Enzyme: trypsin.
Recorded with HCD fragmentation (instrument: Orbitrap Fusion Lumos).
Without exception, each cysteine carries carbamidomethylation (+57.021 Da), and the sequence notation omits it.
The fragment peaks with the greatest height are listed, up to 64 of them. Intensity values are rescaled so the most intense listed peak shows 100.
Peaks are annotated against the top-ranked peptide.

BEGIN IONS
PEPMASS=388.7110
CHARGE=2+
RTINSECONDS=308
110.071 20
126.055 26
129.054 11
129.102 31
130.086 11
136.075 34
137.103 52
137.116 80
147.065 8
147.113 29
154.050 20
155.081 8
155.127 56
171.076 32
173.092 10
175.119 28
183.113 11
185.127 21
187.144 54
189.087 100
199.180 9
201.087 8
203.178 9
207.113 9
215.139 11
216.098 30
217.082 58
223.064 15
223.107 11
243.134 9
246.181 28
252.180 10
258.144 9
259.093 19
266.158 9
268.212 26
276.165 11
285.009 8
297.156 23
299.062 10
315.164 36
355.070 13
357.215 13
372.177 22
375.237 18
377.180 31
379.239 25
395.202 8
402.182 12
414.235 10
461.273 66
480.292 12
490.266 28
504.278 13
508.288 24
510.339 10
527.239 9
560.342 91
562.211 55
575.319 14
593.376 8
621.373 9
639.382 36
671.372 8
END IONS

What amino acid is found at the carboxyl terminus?
Lysine (K).

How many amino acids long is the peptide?
7 amino acid residues.

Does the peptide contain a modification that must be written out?
Negative.

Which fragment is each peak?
{"147.11": "y1 +K", "246.18": "y2 +V", "461.27": "y4 +SQ", "560.34": "y5 +V", "217.08": "b2 +SE", "129.10": "y1-H2O", "130.09": "y1-NH3", "357.22": "y3-NH3", "671.37": "y6-H2O", "189.09": "a2", "297.16": "internal VSQ-H2O", "315.16": "internal VSQ", "414.24": "internal VSQV"}

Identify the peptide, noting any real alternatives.
SEVSQVK
Probability correct: 0.95

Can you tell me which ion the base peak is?
At m/z 189.087: a2, corresponding to the first 2 residues (SE), charge 1+, minus CO.

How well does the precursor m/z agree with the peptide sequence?
The mass error is -0.2 ppm, as the calculated m/z is 388.7111.

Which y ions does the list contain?
y1, y2, y4 and y5.

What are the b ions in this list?
b2.